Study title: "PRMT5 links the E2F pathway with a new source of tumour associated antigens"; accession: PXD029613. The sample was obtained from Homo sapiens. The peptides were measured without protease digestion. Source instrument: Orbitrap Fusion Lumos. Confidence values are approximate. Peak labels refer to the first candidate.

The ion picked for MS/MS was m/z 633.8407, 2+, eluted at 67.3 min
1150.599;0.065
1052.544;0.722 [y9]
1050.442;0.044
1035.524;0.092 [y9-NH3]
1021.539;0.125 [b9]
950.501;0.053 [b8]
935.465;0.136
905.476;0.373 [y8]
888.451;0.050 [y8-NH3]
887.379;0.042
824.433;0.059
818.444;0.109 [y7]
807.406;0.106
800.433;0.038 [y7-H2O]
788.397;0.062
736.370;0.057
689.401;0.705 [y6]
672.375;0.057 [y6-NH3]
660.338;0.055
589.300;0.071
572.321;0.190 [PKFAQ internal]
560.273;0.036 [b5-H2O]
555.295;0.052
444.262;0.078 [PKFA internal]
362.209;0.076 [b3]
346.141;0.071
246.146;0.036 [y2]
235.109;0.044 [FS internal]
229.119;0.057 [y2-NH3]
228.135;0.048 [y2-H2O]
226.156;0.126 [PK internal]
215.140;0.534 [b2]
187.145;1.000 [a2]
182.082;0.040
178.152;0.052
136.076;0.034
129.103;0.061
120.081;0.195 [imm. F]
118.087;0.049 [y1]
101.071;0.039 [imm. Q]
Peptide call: TLFSEPKFAQV
P(correct): 99%
Chemical formula: C60H91N13O17
Calculated mass: 1265.6656 Da
Precursor error: +1.0 ppm
Cleavages seen: 7 of 10
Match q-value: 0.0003
From protein: Uncharacterized protein C1orf198 (C1orf198, Q9H425)
Species: Homo sapiens
Observed mass: 1265.667 Da
Residues the ladder does not order: T1-L2, P6-F8